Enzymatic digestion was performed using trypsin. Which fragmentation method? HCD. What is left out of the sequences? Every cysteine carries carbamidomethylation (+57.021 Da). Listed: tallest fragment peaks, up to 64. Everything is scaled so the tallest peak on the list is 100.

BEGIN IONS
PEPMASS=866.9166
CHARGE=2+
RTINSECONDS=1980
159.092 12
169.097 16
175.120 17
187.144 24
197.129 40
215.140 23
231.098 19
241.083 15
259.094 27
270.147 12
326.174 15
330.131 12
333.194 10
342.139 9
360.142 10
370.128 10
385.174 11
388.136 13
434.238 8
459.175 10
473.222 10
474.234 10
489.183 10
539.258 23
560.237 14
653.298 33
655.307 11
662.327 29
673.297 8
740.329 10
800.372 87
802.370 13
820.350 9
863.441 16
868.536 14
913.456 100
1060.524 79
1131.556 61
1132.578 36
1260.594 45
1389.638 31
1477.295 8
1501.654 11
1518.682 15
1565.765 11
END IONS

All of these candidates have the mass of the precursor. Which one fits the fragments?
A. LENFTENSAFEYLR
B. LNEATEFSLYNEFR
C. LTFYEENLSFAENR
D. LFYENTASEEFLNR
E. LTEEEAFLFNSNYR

LTEEEAFLFNSNYR (E).

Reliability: 99%
Fragment matches:
175.120 y1
187.144 a2
197.129 b2-H2O
215.140 b2
231.098 internal-TE
241.083 internal-EE-H2O
259.094 internal-EE
326.174 b3-H2O
330.131 internal-EEA
360.142 internal-TEE
388.136 internal-EEE
473.222 b4
489.183 internal-TEEE
539.258 y4
653.298 y5
673.297 b6
800.372 y6
802.370 b7-H2O
913.456 y7
1060.524 y8
1131.556 y9
1260.594 y10
1389.638 y11
1501.654 y12-NH3
1518.682 y12